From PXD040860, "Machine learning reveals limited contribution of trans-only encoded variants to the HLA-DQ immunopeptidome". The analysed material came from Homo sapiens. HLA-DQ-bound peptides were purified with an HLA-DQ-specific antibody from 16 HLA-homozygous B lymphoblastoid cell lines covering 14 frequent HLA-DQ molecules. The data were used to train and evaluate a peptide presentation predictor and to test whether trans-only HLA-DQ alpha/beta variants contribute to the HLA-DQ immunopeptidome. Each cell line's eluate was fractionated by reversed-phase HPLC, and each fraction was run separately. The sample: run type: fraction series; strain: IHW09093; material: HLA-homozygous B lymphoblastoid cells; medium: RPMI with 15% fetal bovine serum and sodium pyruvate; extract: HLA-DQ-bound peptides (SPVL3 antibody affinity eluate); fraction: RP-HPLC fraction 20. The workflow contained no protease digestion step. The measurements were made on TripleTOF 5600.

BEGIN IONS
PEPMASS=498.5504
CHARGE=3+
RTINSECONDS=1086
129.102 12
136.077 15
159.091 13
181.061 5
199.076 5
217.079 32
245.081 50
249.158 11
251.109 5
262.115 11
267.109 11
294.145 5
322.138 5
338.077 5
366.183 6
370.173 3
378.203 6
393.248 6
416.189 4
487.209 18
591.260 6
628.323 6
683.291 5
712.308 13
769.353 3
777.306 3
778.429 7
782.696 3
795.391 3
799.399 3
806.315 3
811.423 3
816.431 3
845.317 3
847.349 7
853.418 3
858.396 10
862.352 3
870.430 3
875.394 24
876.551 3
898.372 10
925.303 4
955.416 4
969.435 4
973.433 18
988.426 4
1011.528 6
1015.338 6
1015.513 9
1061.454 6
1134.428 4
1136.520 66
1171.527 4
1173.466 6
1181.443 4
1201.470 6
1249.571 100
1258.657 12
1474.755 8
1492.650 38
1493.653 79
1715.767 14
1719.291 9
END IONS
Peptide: DEIYDCKVEHWG (99%)
PTMs: none | Calculated monoisotopic mass: 1492.6293 Da | Mass error: +0.1 ppm | Share of listed intensity explained: 57% | Backbone bonds with an ion: 6 of 11 | Organism: Homo sapiens | Measured neutral mass: 1492.629 Da | Order taken from the database: D1-E2, K7-H10, W11-G12
Matched peaks: 1249.571 -> y10 | 1493.653 -> prec | 1136.520 -> y9 | 245.081 -> b2 | 217.079 -> a2 | 973.433 -> y8 | 487.209 -> y8 2+ | 136.077 -> imm(Y) | 159.091 -> imm(W) | 267.109 -> EH internal | 262.115 -> y2 | 858.396 -> y7 | 378.203 -> y6 2+ | 366.183 -> VEH internal | 955.416 -> y8-H2O